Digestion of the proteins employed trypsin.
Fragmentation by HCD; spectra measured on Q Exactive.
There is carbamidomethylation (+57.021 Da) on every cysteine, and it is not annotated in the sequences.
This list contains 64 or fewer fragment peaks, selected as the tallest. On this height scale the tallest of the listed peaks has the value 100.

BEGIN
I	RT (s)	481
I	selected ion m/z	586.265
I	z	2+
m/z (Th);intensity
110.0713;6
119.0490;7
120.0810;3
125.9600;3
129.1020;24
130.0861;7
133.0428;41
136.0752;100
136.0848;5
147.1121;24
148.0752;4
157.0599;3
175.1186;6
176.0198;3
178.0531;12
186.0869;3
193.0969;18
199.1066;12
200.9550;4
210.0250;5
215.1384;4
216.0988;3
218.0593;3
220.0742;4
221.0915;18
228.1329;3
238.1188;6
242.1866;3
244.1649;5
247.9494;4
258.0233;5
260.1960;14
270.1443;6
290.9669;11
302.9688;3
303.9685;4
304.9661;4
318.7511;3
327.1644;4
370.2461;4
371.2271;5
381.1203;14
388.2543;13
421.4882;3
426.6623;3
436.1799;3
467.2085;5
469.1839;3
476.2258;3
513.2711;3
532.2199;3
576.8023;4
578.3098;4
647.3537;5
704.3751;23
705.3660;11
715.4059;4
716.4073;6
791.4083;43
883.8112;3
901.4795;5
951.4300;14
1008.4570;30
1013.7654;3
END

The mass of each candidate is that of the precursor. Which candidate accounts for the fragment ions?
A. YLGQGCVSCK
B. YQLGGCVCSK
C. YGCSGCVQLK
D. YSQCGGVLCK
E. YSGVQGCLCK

Option C. b and y ions matched in the spectrum: 2 for A, 2 for B, 11 for C, 2 for D and 2 for E.

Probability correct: 0.99
Annotation:
136.0752: immonium Y
791.4083: y7
133.0428: immonium C(cam)
1008.4570: y9
147.1121: y1
129.1020: y1-H2O
704.3751: y6
193.0969: a2
221.0915: b2
951.4300: y8
260.1960: y2
381.1203: b3
388.2543: y3
130.0861: y1-NH3
647.3537: y5
371.2271: y3-NH3
370.2461: y3-H2O
218.0593: int(GC)
228.1329: int(VQ)
476.2258: y8++
242.1866: y2-H2O